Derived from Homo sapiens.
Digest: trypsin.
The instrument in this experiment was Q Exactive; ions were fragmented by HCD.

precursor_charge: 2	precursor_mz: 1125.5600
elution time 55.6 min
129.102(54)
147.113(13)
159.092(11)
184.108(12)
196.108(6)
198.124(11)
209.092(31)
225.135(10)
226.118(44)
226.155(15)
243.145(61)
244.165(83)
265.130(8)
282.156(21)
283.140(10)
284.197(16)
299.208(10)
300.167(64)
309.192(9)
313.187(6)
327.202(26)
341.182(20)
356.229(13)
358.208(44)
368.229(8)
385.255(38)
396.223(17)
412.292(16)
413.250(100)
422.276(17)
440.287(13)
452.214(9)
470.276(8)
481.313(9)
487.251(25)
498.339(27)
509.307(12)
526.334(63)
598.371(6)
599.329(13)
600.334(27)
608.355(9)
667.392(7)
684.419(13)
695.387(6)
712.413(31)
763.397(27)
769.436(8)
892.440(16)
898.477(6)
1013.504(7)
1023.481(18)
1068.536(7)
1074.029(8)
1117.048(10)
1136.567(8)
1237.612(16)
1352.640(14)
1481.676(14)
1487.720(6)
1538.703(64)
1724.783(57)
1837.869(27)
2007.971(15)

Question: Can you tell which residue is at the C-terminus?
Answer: It is lysine (K).

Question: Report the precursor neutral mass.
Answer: 2249.105 Da [(m/z − 1.00728) × 2].

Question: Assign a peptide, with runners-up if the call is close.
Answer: NKGIIWGEDTLMEYLENPK
Est. probability: 99%

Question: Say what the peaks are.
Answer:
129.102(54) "y1-H2O"
147.113(13) "y1"
159.092(11) "Imm-W"
184.108(12) "?"
196.108(6) "?"
198.124(11) "?"
209.092(31) "?"
225.135(10) "b2-H2O"
226.118(44) "b2-NH3"
226.155(15) "y2-H2O"
243.145(61) "b2"
244.165(83) "y2"
265.130(8) "?"
282.156(21) "b3-H2O"
283.140(10) "b3-NH3"
284.197(16) "internal GII"
299.208(10) "internal KGI"
300.167(64) "b3"
309.192(9) "?"
313.187(6) "?"
327.202(26) "?"
341.182(20) "y3-NH3"
356.229(13) "?"
358.208(44) "y3"
368.229(8) "?"
385.255(38) "a4"
396.223(17) "b4-NH3"
412.292(16) "internal KGII"
413.250(100) "b4"
422.276(17) "?"
440.287(13) "?"
452.214(9) "?"
470.276(8) "internal GIIW"
481.313(9) "?"
487.251(25) "y4"
498.339(27) "a5"
509.307(12) "b5-NH3"
526.334(63) "b5"
598.371(6) "?"
599.329(13) "?"
600.334(27) "y5"
608.355(9) "?"
667.392(7) "?"
684.419(13) "a6"
695.387(6) "b6-NH3"
712.413(31) "b6"
763.397(27) "y6"
769.436(8) "b7"
892.440(16) "y7"
898.477(6) "b8"
1013.504(7) "b9"
1023.481(18) "y8"
1068.536(7) "y18 2+"
1074.029(8) "?"
1117.048(10) "prec-NH3 2+"
1136.567(8) "y9"
1237.612(16) "y10"
1352.640(14) "y11"
1481.676(14) "y12"
1487.720(6) "b13"
1538.703(64) "y13"
1724.783(57) "y14"
1837.869(27) "y15"
2007.971(15) "y17"

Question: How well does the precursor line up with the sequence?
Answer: Calculated m/z: 1125.5592; error: +0.7 ppm.